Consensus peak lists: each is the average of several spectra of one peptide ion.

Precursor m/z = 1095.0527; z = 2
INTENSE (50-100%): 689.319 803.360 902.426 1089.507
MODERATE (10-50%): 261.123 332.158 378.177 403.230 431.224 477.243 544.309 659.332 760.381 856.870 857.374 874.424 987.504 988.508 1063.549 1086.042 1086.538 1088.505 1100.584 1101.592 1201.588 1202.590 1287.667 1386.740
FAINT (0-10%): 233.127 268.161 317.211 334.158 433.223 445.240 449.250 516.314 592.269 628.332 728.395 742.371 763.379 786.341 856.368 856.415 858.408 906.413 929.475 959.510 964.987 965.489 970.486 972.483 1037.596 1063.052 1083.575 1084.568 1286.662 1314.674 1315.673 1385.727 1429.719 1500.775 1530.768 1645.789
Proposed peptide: M[+15.9949]LAVLDTN[+0.9840]ILWVNPDC[+57.0215]GLK
Confidence: 99%
Not ruled out: -
Monoisotopic mass: 2188.0908 Da; Intensity explained: 82%; Backbone bonds with an ion: 15 of 18; Residues whose order the peaks leave open: M1-L2, G17-K19
Fragment annotation: 233.127 [a2], 261.123 [b2], 268.161 [b3-CH4SO], 317.211 [y3], 332.158 [b3], 403.230 [a4], 431.224 [b4], 477.243 [y4], 516.314 [a5], 544.309 [b5], 592.269 [y5], 659.332 [b6], 689.319 [y6], 742.371 [b7-H2O], 760.381 [b7], 786.341 [y7-NH3], 803.360 [y7], 857.374 [b8-H2O], 858.408 [b8-NH3], 902.426 [y8], 929.475 [y16++], 964.987 [y17++], 965.489 [y17++ M+1], 970.486 [b9-H2O], 988.508 [b9], 1063.052 [precursor-CH4SO++], 1063.549 [precursor-CH4SO++ M+1], 1083.575 [b10-H2O], 1084.568 [b10-NH3], 1086.042 [precursor-H2O++], 1086.538 [precursor-NH3++], 1088.505 [y9], 1089.507 [y9 M+1], 1101.592 [b10], 1201.588 [y10], 1202.590 [y10 M+1], 1287.667 [b11], 1314.674 [y11], 1386.740 [b12], 1429.719 [y12], 1500.775 [b13], 1530.768 [y13], 1645.789 [y14]

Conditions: Origin (species): Zea mays. Fragmentation mode: CID.